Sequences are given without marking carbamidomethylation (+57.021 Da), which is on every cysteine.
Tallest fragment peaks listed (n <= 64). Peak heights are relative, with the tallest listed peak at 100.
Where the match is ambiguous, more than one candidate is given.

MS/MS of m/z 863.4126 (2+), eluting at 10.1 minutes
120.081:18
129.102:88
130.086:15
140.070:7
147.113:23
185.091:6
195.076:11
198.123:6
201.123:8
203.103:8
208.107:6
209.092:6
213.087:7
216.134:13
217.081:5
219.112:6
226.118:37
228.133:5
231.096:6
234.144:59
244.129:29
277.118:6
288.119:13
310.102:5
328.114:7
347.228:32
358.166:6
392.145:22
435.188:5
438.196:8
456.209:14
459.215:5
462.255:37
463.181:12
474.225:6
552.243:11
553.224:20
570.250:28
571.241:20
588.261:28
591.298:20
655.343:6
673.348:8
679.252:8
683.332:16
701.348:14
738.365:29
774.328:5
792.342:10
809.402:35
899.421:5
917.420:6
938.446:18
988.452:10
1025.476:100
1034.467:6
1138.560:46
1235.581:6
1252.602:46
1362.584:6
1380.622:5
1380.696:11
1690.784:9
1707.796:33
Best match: ETDKNISEAFEDLSK - confident, 99%
Modifications: none | Chemical formula: C73H116N18O30 | Theoretical neutral mass: 1724.8105 Da | Share of listed intensity explained: 79% | Cleavages seen: 13 of 14 | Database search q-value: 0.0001 | Neutral mass: 1724.811 Da | Stretches of unproven order: E1-T2
What each peak is: imm. F (120.08), y1-H2O (129.10), y1-NH3 (130.09), y1 (147.11), internal-IS (201.12), a2 (203.10), b2-H2O (213.09), y2-H2O (216.13), internal-TD (217.08), internal-AF (219.11), internal-NI (228.13), b2 (231.10), y2 (234.14), internal-DK (244.13), internal-FE (277.12), internal-SEA (288.12), b3-H2O (328.11), y3 (347.23), internal-FED (392.15), internal-SEAF (435.19), b4-H2O (456.21), b8++ (459.22), y4 (462.26), internal-AFED (463.18), b5-H2O (570.25), b5-NH3 (571.24), b5 (588.26), y5 (591.30), a6 (673.35), b6-H2O (683.33), b6 (701.35), y6 (738.37), y7 (809.40), b8 (917.42), y8 (938.45), b9 (988.45), y9 (1025.48), y10 (1138.56), y11-NH3 (1235.58), y11 (1252.60), y12 (1380.70)

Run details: Sample details: material: cells. enzyme=trypsin. Which instrument? Orbitrap Fusion Lumos.